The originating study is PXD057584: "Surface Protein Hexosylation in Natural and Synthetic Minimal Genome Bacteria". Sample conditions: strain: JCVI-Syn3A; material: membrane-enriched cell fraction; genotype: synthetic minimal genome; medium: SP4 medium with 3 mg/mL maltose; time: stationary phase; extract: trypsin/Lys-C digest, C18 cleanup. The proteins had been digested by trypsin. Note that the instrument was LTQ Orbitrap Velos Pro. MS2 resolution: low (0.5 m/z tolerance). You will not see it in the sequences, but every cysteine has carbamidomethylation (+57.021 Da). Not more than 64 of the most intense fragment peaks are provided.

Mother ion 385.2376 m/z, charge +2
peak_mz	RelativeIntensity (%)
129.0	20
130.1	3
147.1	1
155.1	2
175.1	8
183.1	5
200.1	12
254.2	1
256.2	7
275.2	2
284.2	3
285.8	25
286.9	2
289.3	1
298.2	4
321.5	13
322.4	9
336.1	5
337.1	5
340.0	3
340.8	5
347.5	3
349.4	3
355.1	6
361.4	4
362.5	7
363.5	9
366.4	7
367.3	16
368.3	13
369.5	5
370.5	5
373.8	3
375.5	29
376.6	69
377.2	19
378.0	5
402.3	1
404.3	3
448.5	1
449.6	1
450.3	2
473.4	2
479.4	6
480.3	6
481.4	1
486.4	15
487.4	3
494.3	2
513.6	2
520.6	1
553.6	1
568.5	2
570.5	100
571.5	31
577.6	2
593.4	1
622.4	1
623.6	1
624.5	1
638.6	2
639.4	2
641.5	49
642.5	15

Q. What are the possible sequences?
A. KAPALNR
Certainty: 0.99

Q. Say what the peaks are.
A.
175.1 y1+
183.1 b2-NH3+
200.1 b2+
285.8 y5++
321.5 y6++
376.6 prec-H2O++
570.5 y5+
571.5 y5+ isotope
641.5 y6+
642.5 y6+ isotope